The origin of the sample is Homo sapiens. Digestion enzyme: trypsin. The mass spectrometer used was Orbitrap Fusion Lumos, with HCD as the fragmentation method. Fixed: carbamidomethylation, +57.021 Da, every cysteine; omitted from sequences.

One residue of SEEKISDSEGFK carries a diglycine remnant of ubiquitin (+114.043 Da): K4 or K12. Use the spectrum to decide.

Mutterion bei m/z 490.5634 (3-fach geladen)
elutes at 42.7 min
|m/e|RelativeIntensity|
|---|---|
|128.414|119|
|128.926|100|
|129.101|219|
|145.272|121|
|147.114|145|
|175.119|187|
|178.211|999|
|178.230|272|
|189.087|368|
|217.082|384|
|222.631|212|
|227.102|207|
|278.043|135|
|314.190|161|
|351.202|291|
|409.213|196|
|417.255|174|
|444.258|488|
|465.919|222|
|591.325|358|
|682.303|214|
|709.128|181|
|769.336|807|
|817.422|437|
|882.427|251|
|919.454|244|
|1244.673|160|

The modification resides on K4; written in full, SEEK[+114.0429]ISDSEGFK. For y3+ at 351.202, y7+ at 769.336 and y8+ at 882.427, K4 gives a match and placement on K12 gives none.

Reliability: very high
Peak annotations:
769.336: y7+
217.082: b2+
189.087: a2+
351.202: y3+
882.427: y8+
129.101: y1-H2O+
682.303: y6+
147.114: y1+